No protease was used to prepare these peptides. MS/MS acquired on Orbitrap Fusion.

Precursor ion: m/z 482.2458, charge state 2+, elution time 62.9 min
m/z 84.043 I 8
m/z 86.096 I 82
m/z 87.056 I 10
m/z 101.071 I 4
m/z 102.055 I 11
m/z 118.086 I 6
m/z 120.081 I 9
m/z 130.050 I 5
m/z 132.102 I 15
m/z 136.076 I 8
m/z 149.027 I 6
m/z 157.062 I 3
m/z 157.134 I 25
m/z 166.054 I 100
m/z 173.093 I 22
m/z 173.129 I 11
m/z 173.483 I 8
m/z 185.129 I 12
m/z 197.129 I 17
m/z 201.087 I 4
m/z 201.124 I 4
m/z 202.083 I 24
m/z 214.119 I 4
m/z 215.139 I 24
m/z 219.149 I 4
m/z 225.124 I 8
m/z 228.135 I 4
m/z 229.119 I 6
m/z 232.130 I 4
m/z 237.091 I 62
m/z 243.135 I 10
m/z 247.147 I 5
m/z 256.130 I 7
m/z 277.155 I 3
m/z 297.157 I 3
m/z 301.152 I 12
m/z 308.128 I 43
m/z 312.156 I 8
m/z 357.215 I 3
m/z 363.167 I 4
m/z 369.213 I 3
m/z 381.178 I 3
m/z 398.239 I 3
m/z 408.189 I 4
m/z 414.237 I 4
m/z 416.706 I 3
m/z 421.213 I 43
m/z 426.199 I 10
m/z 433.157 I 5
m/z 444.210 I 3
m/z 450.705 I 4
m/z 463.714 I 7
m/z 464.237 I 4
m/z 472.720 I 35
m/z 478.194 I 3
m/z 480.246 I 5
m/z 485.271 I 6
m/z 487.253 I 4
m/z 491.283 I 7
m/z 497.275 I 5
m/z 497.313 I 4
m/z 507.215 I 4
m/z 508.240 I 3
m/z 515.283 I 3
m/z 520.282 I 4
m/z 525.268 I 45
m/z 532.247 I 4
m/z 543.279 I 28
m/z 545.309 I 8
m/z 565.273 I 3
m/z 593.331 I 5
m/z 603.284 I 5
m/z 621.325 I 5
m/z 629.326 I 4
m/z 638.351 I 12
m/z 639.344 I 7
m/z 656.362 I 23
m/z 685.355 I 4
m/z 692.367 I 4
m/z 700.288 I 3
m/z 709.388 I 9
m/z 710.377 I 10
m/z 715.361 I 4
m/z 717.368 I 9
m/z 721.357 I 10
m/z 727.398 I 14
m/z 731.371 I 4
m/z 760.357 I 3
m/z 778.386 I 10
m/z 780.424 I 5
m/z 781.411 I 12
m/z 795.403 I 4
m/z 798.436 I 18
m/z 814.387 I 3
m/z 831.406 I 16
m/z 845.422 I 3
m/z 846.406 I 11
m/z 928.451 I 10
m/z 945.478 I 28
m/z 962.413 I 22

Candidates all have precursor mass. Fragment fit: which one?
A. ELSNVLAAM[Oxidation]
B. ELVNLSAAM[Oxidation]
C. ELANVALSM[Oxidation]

ELSNVLAAM[Oxidation] (A).

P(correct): 0.99
What each peak is: 84.043 [Imm-E-H2O], 86.096 [Imm-L/I], 87.056 [Imm-N], 102.055 [a1], 157.134 [int. LA-CO], 166.054 [y1], 173.093 [y2-CH4SO], 173.129 [int. LS-CO], 185.129 [int. LA], 201.124 [int. LS], 202.083 [int. SN], 214.119 [int. NV], 215.139 [a2], 225.124 [b2-H2O], 237.091 [y2], 243.135 [b2], 301.152 [int. SNV], 308.128 [y3], 312.156 [b3-H2O], 357.215 [y4-CH4SO], 398.239 [int. NVLA], 414.237 [int. LSNV], 421.213 [y4], 426.199 [b4-H2O], 444.210 [b4], 515.283 [a5], 520.282 [y5], 525.268 [b5-H2O], 543.279 [b5], 638.351 [b6-H2O], 656.362 [b6], 709.388 [b7-H2O], 710.377 [b7-NH3], 721.357 [y7], 727.398 [b7], 780.424 [b8-H2O], 781.411 [b8-NH3], 798.436 [b8]